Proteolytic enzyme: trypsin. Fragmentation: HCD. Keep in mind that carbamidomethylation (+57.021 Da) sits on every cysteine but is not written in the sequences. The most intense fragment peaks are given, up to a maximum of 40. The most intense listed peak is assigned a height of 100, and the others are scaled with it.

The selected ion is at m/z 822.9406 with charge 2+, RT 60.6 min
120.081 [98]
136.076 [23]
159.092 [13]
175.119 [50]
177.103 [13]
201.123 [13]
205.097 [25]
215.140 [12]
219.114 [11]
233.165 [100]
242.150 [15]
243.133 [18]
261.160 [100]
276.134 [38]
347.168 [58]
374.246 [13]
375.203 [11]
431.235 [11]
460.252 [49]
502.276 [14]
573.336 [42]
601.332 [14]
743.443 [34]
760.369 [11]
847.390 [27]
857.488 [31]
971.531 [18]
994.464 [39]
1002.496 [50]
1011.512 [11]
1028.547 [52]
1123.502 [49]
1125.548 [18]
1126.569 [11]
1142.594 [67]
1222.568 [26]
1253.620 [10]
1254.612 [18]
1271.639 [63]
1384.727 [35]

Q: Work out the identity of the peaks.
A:
175.119	y1 +R
347.168	y3 +GD
460.252	y4 +L
573.336	y5 +L
743.443	y7 +GL
857.488	y8 +N
971.531	y9 +N
1028.547	y10 +G
1142.594	y11 +N
1271.639	y12 +E
1384.727	y13 +L
261.160	b2 +FL
374.246	b3 +L
1253.620	y12-18
1254.612	y12-17
233.165	a2
215.140	LE-28 internal
243.133	LE internal
120.081	Imm-F

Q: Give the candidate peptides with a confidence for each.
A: {"FLLENGNNGLLLGDR": "99%"}
Probably mixed in: GFAFVEFSEEAGAQR, 2+, precursor 822.89. Ions: b2 205.097, b3 276.134, y4 431.235, y5 502.276, y8 847.390, y9 994.464, y10 1123.502, y11 1222.568